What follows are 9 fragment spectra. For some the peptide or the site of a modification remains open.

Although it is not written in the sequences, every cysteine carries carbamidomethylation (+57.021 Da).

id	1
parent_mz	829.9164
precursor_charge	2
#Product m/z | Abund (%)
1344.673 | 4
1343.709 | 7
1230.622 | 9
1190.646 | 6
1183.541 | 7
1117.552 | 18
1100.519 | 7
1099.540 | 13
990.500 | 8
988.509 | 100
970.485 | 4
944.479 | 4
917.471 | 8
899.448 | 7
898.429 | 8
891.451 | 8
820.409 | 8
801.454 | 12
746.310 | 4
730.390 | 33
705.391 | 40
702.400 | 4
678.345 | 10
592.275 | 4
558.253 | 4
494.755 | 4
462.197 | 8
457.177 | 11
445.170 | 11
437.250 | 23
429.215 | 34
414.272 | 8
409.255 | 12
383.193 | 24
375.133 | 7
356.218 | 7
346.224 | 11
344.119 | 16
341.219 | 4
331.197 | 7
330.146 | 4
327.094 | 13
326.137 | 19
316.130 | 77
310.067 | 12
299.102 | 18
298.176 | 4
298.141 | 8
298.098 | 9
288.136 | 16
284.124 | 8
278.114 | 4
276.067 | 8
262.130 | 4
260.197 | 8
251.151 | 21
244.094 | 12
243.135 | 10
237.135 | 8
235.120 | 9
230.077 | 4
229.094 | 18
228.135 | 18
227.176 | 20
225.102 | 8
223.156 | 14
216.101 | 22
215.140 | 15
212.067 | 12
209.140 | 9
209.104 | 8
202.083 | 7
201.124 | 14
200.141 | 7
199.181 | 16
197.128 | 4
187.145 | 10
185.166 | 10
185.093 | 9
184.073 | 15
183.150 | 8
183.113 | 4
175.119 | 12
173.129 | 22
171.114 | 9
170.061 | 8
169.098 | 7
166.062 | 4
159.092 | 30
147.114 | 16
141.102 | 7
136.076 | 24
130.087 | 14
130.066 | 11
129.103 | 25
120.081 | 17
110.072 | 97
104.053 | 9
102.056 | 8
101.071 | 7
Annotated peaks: 988.509 y10, 316.130 b2, 705.391 y7, 429.215 b3, 159.092 imm W, 1117.552 y11, 288.136 a2, 1099.540 y11-H2O, 244.094 ADG internal, 1230.622 y12, 891.451 y9, 284.124 PAD internal, 102.056 imm E, 820.409 y8, 298.141 EPA internal, 356.218 ELL internal, 1100.519 y11-NH3, 1343.709 y13, 494.755 y10^2, 970.485 y10-H2O
Putative peptide: WELLEPADGTTVTRA
Confidence: highly likely
Not ruled out: -
Chemical formula: C73H115N19O25
Calculated mass: 1657.8312 Da
Precursor mass error: -7.8 ppm

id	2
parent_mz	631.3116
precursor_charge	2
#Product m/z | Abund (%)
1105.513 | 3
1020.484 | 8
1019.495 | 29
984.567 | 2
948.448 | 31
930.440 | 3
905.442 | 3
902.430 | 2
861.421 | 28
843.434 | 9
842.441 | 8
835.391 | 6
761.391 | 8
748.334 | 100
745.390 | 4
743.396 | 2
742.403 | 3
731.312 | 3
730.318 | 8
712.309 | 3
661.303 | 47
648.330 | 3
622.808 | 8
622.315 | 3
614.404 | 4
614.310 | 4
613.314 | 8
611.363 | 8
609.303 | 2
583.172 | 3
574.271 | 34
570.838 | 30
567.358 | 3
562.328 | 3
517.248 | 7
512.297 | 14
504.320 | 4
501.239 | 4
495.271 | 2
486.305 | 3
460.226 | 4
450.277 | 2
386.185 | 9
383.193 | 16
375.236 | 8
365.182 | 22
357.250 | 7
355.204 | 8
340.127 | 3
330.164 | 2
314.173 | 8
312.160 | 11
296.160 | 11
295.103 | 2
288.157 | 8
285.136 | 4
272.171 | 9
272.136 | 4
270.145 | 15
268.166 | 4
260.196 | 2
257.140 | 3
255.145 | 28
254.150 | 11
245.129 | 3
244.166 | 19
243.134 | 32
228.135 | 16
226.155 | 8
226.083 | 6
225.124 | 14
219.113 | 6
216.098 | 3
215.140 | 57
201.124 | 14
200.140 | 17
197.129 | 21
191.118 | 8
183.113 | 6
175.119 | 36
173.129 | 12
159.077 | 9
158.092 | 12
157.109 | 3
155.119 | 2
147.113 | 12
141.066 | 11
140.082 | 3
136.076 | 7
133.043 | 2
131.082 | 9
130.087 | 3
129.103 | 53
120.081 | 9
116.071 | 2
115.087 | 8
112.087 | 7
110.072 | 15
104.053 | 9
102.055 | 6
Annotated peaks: 748.334 y8, 215.140 a2, 661.303 y7, 175.119 y1, 574.271 y6, 243.134 b2, 948.448 y10, 1019.495 y11, 861.421 y9, 383.193 b4-H2O, 270.145 SLS-H2O internal, 201.124 SL internal, 225.124 b2-H2O, 173.129 SL-CO internal, 158.092 y1-NH3, 296.160 b3-H2O, 141.066 AS-H2O internal, 159.077 AS internal, 131.082 AS-CO internal, 730.318 y8-H2O, 314.173 b3, 288.157 SLS internal, 517.248 y5, 112.087 imm R-NH3, 183.113 SL-H2O internal, 102.055 a1, 460.226 y4, 501.239 y11-H2O^2, 272.136 y2-NH3, 930.440 y10-H2O, 157.109 y1-H2O, 731.312 y8-NH3
Putative peptide: ELASLSSGGGNNR
Confidence: almost certain
Not ruled out: -
Chemical formula: C49H84N18O21
Calculated mass: 1260.6058 Da
Precursor mass error: +2.2 ppm

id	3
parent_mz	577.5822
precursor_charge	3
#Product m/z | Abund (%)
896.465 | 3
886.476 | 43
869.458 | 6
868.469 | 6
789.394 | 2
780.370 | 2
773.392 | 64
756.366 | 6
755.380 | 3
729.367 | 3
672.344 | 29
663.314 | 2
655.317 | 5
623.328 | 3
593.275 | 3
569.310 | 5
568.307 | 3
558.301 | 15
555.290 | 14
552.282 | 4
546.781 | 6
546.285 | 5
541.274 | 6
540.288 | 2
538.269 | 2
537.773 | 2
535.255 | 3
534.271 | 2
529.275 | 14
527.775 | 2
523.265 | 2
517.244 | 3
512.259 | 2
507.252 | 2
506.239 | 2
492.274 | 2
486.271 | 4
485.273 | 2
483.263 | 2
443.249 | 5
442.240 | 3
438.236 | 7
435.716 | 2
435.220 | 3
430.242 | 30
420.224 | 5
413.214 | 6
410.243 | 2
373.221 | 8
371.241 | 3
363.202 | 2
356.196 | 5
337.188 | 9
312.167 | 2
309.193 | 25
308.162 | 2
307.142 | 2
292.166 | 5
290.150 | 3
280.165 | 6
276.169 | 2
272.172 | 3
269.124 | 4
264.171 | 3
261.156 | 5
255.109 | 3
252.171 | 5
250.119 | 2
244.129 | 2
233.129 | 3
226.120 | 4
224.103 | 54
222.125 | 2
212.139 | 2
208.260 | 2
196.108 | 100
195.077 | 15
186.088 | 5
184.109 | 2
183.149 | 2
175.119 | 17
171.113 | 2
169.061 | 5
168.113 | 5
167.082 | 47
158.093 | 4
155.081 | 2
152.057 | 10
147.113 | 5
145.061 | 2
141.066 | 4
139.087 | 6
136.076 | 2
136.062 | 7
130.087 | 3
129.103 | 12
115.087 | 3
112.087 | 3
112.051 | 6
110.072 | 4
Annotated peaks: 175.119 y1, 529.275 y5-CH4SO, 158.093 b3^2, 112.087 imm R-NH3, 442.240 y4-CH4SO, 593.275 y5, 780.370 b8-H2O, 506.239 y4, 222.125 b4^2, 512.259 b5-H2O, 136.076 imm Y
Putative peptide: RASQSPGNPY[Phospho]SPSM[Oxidation]R
Confidence: about even
Not ruled out: RASQS[Phospho]PGNPYSPSM[Oxidation]R - less likely
Localization is not certain.

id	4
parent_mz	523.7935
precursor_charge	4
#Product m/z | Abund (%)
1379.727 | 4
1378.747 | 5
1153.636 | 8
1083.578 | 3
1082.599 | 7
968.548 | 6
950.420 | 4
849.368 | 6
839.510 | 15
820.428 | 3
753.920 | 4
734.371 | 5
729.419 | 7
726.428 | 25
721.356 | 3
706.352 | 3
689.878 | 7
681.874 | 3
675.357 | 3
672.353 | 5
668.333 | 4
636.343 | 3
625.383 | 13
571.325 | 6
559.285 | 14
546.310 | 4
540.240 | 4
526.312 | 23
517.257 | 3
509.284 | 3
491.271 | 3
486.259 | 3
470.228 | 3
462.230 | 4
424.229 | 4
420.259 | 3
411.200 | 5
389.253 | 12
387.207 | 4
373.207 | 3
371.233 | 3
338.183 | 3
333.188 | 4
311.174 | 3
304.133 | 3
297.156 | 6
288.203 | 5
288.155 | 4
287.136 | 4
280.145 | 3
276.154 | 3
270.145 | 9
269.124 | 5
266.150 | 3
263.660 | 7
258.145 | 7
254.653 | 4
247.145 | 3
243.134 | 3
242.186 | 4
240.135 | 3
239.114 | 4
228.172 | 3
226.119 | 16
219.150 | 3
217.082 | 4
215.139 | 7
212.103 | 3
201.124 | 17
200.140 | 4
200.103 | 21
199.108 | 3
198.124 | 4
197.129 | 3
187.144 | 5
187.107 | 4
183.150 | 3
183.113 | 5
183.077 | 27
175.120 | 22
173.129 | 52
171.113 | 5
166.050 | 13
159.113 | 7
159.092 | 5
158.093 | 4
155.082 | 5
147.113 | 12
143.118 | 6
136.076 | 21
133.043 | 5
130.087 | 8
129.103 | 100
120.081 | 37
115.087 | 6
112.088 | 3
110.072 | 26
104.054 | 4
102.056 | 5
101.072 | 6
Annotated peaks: 183.077 b2-NH3, 110.072 imm H, 726.428 y6, 526.312 y4, 175.120 y1, 200.103 b2, 839.510 y7, 625.383 y5, 389.253 y3, 270.145 SLS-H2O internal, 1153.636 y10, 689.878 y12^2, 263.660 y4^2, 1082.599 y9, 297.156 PQA internal, 968.548 y8, 101.072 imm Q, 1378.747 y12, 102.056 imm E, 269.124 b3-H2O, 288.203 y2, 411.200 PQAN internal, 753.920 y13^2, 288.155 SLS internal, 158.093 y1-NH3, 540.240 PQANE internal, 287.136 b3, 254.653 y4-H2O^2, 675.357 b13-NH3^2, 470.228 b5-NH3, 420.259 y7^2, 338.183 TVH internal, 112.088 imm R-NH3, 509.284 y4-NH3
Putative peptide: AQSLSVKPQANELTVHTLR
Confidence: almost certain
Not ruled out: -
Chemical formula: C90H154N28O29
Calculated mass: 2091.1437 Da
Precursor mass error: +0.6 ppm

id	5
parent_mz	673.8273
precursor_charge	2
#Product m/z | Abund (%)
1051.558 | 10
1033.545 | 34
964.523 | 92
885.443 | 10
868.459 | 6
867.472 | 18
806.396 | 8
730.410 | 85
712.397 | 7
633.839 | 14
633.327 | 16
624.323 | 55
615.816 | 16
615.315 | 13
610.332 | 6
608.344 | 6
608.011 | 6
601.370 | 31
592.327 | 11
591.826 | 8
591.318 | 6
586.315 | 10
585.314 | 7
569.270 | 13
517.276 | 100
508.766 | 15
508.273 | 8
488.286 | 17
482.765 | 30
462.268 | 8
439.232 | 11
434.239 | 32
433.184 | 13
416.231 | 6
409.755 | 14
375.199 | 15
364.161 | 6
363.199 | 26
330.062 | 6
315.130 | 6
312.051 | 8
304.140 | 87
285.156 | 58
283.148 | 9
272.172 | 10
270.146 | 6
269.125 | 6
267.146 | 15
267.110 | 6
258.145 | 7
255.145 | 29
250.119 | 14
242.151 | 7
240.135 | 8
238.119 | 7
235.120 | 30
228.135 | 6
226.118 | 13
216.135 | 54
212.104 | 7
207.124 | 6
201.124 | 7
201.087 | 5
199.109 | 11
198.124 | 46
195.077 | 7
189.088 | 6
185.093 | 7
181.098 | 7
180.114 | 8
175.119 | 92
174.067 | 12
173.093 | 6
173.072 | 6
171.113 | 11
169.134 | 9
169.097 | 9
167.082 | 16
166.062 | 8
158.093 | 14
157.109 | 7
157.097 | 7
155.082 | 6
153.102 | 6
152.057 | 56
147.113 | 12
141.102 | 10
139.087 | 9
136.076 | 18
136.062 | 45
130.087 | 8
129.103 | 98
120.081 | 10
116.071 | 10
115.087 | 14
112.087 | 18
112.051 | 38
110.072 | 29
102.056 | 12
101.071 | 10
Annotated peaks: 517.276 y9-H3PO4^2, 964.523 y8, 175.119 y1, 730.410 y6, 285.156 b3-H3PO4, 216.135 b2, 198.124 b2-H2O, 1033.545 y9-H3PO4, 434.239 y7^2, 601.370 y5, 482.765 y8^2, 235.120 PH internal, 110.072 imm H, 867.472 y7, 112.087 imm R-NH3, 488.286 y4, 375.199 y3, 158.093 y1-NH3, 102.056 imm E, 199.109 b2-NH3, 157.109 y1-H2O, 712.397 y6-H2O, 173.093 AE-CO internal, 364.161 PHE internal, 207.124 PH-CO internal, 267.110 HE internal, 201.087 AE internal
Putative peptide: SKS[Phospho]PHELLAER
Confidence: almost certain
Not ruled out: -
Chemical formula: C54H92N17O21P
Calculated mass: 1345.6391 Da
Precursor mass error: +0.7 ppm

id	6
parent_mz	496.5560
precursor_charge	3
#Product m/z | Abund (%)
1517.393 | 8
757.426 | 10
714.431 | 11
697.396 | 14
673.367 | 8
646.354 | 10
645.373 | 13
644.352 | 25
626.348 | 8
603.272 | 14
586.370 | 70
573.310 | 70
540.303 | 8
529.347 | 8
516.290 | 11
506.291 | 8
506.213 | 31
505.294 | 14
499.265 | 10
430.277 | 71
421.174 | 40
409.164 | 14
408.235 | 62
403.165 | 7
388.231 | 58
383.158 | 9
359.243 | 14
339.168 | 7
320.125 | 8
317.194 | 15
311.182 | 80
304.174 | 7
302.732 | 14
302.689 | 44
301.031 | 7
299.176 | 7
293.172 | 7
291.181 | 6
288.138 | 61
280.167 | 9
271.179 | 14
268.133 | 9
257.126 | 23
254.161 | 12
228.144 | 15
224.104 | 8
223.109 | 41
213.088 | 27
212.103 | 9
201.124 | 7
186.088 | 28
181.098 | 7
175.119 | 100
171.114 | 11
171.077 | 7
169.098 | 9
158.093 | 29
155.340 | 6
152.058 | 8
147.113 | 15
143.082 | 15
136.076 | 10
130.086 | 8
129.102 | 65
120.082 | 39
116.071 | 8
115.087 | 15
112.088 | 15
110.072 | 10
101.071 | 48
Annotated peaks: 175.119 y1, 573.310 y6, 388.231 y4, 101.071 imm Q, 223.109 a2, 421.174 b4-H3PO4, 158.093 y1-NH3, 644.352 y7, 257.126 AGQ internal, 112.088 imm R-NH3, 228.144 y2-H2O, 317.194 y3, 516.290 y5, 499.265 y5-NH3, 136.076 imm Y, 757.426 y8, 320.125 b3-H3PO4
Putative peptide: SYS[Phospho]TPDIAGQAAAR
Confidence: about even
Not ruled out: SYST[Phospho]PDIAGQAAAR - less likely; S[Phospho]YSTPDIAGQAAAR - less likely
Localization is not certain.

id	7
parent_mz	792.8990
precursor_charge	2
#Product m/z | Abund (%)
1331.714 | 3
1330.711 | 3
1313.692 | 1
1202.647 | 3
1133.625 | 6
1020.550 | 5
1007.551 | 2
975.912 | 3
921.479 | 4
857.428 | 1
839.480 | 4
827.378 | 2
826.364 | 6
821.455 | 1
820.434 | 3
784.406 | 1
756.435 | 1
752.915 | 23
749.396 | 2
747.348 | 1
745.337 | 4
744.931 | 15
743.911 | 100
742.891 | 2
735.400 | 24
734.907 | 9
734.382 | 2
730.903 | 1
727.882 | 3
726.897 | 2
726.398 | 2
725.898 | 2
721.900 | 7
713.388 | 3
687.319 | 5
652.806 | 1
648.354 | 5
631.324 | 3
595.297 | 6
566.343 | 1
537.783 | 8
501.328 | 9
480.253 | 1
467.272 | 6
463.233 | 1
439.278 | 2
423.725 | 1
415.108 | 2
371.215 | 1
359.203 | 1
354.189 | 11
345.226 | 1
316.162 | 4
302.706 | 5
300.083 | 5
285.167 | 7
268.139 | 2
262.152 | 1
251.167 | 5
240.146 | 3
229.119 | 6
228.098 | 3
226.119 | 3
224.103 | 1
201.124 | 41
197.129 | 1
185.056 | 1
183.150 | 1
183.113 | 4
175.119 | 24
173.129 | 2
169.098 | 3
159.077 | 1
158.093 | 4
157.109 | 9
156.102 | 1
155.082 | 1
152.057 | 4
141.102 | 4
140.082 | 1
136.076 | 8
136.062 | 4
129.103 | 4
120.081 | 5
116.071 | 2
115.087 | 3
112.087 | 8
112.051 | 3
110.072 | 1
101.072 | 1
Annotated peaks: 743.911 precursor-H3PO4^2, 201.124 VT internal, 175.119 y1, 354.189 b3-H3PO4, 157.109 y1-H2O, 112.087 imm R-NH3, 285.167 b2, 467.272 b4-H3PO4, 1133.625 y11, 1020.550 y10, 648.354 y6, 120.081 imm F, 158.093 y1-NH3, 921.479 y9, 183.113 VT-H2O internal, 316.162 y3-NH3, 141.102 PA-CO internal, 839.480 b8-H3PO4, 1202.647 y12-H3PO4, 631.324 y6-NH3, 169.098 PA internal, 820.434 y8, 1331.714 y13-H3PO4 M+1, 1330.711 y13-H3PO4, 173.129 VT-CO internal, 1007.551 b10-H3PO4, 749.396 y7, 268.139 b2-NH3, 101.072 imm Q, 566.343 b5-H3PO4, 480.253 y4, 159.077 GT internal, 463.233 y4-NH3, 747.348 b6-H2O
Putative peptide: RQS[Phospho]IVTATPAFGTR
Confidence: almost certain
Not ruled out: -
Chemical formula: C65H110N21O23P
Calculated mass: 1583.7821 Da
Precursor mass error: +0.8 ppm

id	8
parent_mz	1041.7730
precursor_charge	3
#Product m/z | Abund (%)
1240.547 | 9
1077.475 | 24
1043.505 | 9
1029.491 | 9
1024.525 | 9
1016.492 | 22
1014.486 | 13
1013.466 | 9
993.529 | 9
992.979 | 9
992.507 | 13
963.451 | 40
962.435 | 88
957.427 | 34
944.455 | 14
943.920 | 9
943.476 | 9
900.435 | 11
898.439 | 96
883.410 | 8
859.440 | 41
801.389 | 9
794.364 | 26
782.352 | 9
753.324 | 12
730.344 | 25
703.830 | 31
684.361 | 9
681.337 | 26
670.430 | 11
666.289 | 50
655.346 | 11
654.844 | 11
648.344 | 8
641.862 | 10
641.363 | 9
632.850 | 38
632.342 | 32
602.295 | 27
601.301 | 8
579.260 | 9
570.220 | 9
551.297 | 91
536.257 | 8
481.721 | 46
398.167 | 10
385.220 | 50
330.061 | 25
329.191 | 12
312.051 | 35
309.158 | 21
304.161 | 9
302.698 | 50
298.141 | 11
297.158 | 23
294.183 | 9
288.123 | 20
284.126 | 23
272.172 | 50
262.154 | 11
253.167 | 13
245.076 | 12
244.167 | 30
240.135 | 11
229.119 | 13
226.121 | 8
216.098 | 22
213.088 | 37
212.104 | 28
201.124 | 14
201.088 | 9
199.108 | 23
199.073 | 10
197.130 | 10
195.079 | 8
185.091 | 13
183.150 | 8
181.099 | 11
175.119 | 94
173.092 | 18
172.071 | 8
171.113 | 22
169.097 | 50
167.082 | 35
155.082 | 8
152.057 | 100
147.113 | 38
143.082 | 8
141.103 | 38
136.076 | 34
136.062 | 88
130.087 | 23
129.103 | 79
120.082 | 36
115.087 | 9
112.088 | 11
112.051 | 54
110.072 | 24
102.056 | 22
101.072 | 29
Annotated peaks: 898.439 y8-CH4SO, 175.119 y1, 551.297 b5-H3PO4, 962.435 y8, 385.220 b3, 666.289 y5, 481.721 y8^2, 859.440 b8-H3PO4, 957.427 b8, 136.076 imm Y, 101.072 imm Q, 602.295 y5-CH4SO, 730.344 y6-CH4SO, 1077.475 y9, 297.158 PAQ internal, 284.126 PDA internal, 102.056 imm E, 309.158 PPN internal, 253.167 b2-NH3, 112.088 imm R-NH3, 398.167 NPDA internal, 1240.547 b11, 1013.466 y9-CH4SO, 801.389 y7-CH4SO, 304.161 y2, 579.260 y4, 570.220 PDANGD internal, 648.344 b6-H3PO4, 536.257 b10-H3PO4^2
Putative peptide: IRDPS[Phospho]PPNPDANGDLDEYDPAQSM[Oxidation]QER
Confidence: highly likely
Not ruled out: -
Chemical formula: C125H192N37O53PS
Calculated mass: 3122.2925 Da
Precursor mass error: +1.5 ppm

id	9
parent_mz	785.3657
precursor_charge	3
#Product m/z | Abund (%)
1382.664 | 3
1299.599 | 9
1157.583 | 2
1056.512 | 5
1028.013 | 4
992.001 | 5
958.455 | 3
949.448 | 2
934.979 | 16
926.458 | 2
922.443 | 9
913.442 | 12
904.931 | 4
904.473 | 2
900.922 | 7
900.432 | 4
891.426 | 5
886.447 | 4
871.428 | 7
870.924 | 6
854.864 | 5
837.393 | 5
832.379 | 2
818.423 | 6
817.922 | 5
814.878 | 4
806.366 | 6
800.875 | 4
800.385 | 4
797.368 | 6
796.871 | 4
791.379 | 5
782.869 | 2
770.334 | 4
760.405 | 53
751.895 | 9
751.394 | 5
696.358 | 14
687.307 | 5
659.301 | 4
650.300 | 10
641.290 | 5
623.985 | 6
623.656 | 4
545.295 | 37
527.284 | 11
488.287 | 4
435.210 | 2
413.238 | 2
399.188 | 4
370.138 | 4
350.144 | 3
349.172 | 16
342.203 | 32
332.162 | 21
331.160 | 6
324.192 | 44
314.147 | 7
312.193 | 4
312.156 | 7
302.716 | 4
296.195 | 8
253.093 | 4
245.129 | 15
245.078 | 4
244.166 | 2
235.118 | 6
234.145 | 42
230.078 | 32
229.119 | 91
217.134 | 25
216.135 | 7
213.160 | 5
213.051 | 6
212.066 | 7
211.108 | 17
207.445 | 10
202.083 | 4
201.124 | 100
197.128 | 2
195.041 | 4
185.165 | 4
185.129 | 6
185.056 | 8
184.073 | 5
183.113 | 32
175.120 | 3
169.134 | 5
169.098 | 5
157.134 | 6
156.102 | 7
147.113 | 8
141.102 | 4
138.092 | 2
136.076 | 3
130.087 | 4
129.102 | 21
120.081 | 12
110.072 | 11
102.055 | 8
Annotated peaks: 201.124 a2, 229.119 b2, 324.192 b3-H2O, 234.145 y2, 545.295 y5, 342.203 b3, 217.134 PF-CO internal, 129.102 y1-H2O, 332.162 PFS internal, 211.108 b2-H2O, 349.172 y3, 245.129 PF internal, 120.081 imm F, 527.284 y5-H2O, 110.072 imm H, 922.443 y17-H3PO4^2, 147.113 y1, 102.055 a1, 312.156 PVD internal, 216.135 y2-H2O, 331.160 y3-H2O, 185.129 LA internal, 157.134 LA-CO internal, 169.098 AP internal, 169.134 PV-CO internal, 213.160 VL internal, 130.087 y1-NH3, 399.188 PVDS internal, 800.385 y15-H3PO4^2, 185.165 VL-CO internal, 141.102 AP-CO internal, 197.128 PV internal, 413.238 b4, 1157.583 y11-H3PO4
Putative peptide: EVLAPFSMSHTNGRTT[Phospho]PVDSK
Confidence: about even
Not ruled out: EVLAPFS[Phospho]MSHTNGRTTPVDSK - less likely; EVLAPFSMSHTNGRT[Phospho]TPVDSK - less likely; EVLAPFSMSHT[Phospho]NGRTTPVDSK - less likely
Localization is not certain.

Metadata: The biological source of the sample is Neurospora crassa. The digest was prepared with trypsin. The instrument used was Q Exactive.